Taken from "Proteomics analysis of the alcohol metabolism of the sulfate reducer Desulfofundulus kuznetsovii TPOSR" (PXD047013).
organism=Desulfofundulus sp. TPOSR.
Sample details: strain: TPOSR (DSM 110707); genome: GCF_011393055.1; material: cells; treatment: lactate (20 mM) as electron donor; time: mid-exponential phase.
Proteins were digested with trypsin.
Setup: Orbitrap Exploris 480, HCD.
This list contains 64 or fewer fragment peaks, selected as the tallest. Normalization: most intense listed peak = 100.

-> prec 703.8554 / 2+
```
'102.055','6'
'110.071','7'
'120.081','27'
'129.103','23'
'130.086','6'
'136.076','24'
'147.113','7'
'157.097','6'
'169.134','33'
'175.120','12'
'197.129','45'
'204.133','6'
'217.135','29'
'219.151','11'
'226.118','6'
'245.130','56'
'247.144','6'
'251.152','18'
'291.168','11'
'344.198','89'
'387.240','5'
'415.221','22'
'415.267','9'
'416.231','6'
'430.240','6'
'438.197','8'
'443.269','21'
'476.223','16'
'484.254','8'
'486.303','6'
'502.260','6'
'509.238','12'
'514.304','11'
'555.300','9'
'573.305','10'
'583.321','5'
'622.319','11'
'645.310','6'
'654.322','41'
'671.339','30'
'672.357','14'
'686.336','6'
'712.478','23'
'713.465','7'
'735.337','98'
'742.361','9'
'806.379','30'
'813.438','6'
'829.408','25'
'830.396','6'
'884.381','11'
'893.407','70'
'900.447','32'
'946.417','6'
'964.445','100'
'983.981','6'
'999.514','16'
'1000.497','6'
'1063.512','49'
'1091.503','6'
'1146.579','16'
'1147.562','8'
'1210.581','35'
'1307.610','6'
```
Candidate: VPFVASAPEAM[Oxidation]SGK (99%)
Theoretical neutral mass: 1405.6912 Da
Matched intensity: 77%
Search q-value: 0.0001
Measured neutral mass: 1405.696 Da
Annotation:
y1	147.113
y2	204.133
y3	291.168
y5	509.238
y7	735.337
y8	806.379
y9	893.407
y10	964.445
y11	1063.512
y12	1210.581
y13²⁺	654.322
b2	197.129
b3	344.198
b4	443.269
b5	514.304
y1-H2O	129.103
y1-NH3	130.086
y7-CH4SO	671.339
y9-CH4SO	829.408
y10-CH4SO	900.447
y11-CH4SO	999.514
y12-CH4SO	1146.579
y13-CH4SO²⁺	622.319
y13-H2O²⁺	645.310
b6-H2O	583.321
a2	169.134
int(PF-CO)	217.135
int(FV-CO)	219.151
int(PF)	245.130
int(FV)	247.144
int(PFVASA)	573.305
E immonium	102.055
F immonium	120.081